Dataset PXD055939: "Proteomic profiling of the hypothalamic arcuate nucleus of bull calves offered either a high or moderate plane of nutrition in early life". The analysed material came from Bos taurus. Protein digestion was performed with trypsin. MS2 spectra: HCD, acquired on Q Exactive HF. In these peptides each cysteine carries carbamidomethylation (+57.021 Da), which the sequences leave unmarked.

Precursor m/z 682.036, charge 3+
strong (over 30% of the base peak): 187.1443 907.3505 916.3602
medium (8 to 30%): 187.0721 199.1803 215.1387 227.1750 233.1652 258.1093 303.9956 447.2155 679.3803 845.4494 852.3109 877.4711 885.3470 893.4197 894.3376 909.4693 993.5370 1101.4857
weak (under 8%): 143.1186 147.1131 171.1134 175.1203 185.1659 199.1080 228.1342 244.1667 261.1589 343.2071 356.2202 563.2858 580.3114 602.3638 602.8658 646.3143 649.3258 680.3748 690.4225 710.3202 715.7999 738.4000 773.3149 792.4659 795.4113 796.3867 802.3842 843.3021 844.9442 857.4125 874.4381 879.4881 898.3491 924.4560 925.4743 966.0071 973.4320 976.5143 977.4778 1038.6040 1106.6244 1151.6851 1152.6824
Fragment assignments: y1 at 175.1203, y5 at 649.3258, y7 at 893.4197, y7++ at 447.2155, y13++ at 795.4113, y14++ at 844.9442, y15++ at 909.4693, y16++ at 966.0071, b2 at 227.1750, b3 at 356.2202, b9 at 1038.6040, b10 at 1151.6851, y15-CH4SO++ at 877.4711, a2 at 199.1803, y14++ 13C at 845.4494
Suggested sequence: LLEVDNRVVLPM(ox)EMTIR
Conf.: moderate, 80%
Alternatives: LLEVDNRVVLPMEM(ox)TIR, very weak, 15%
The fragments leave the site open.